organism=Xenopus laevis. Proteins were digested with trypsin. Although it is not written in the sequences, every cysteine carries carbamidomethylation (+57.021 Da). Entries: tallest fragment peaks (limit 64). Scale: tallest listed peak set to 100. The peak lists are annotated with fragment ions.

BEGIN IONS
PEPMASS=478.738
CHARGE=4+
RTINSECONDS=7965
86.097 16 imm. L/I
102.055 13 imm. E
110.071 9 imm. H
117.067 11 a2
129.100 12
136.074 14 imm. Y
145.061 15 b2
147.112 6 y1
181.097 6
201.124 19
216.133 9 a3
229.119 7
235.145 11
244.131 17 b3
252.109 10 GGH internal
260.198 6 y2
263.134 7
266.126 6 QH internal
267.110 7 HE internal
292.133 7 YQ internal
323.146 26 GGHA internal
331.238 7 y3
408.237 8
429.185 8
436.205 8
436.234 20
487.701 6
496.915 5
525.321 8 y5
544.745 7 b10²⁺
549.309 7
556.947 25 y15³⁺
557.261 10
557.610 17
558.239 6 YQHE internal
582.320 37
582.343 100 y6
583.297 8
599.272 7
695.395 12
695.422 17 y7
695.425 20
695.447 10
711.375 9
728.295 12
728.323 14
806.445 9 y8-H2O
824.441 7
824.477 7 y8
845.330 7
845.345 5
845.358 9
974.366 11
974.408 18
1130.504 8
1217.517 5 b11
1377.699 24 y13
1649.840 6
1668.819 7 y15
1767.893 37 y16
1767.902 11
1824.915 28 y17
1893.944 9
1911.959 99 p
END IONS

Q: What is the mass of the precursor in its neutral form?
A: In daltons, 1910.923, from (m/z − 1.00728) × 4.

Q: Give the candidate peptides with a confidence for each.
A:
1) SGVYQHETGEELGGHAIK [near certain]

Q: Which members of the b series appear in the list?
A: b2, b3, b10 and b11.

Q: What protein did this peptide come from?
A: Cathepsin B (XELAEV_18030190mg, A0A974CTJ3), residues 276 to 293; it is shared, with other genes numbering 2.

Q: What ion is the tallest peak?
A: The ion y6 accounts for m/z 582.343: the last 6 residues (GGHAIK), charge 1+.